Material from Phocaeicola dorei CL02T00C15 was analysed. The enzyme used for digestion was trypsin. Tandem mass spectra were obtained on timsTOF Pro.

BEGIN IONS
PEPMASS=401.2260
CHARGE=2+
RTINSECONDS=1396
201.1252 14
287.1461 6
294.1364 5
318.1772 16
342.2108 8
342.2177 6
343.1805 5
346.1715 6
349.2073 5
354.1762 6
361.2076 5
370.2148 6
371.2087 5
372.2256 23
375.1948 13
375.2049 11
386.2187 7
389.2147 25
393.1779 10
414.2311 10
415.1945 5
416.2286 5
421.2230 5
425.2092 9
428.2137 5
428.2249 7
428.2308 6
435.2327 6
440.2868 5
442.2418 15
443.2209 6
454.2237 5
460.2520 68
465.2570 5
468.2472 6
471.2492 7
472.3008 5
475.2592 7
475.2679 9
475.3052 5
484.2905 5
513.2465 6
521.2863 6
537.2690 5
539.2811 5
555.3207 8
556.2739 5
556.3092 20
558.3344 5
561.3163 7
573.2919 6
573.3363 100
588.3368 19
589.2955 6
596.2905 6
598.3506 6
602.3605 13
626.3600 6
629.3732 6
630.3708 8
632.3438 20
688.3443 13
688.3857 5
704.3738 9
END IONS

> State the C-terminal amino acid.
K = lysine.

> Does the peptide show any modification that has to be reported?
Negative.

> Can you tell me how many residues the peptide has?
8 residues.

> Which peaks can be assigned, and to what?
y3 +NGK 318.1772; y4 +A 389.2147; y5 +A 460.2520; y6 +I 573.3363; y5-NH3 443.2209; y6-NH3 556.3092; a2 201.1252

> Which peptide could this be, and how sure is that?
DIIAANGK, 95%

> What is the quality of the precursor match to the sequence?
m/z (calc) = 401.2269; error = -2.2 ppm.

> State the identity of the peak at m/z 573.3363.
At m/z 573.3363: y6, corresponding to the last 6 residues (IAANGK), charge 1+.

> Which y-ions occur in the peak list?
y3, y4, y5 and y6.